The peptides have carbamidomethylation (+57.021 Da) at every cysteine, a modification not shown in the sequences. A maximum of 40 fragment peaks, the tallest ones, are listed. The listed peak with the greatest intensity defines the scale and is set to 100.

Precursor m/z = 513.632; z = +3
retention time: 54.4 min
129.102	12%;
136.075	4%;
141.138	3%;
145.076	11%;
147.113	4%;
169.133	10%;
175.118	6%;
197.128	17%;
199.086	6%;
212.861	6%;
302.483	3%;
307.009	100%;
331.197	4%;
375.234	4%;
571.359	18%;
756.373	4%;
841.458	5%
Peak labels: 175.12 y1 | 375.23 y3 | 571.36 y5 | 756.37 b7 | 136.08 imm(Y)
Assignment: GRPNAPYLVPVTVR (strong, 90%)
Elemental formula: C70H115N21O18; Bonds covered: 4 of 13; Order taken from the database: G1-Y7, L8-V9, P10-V11, T12-V13

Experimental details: Sample origin: Microbacterium sp. LEw-1055. Conditions of this sample: strain: Viu22. Protease used: trypsin. The experiment used Q Exactive HF as its mass spectrometer.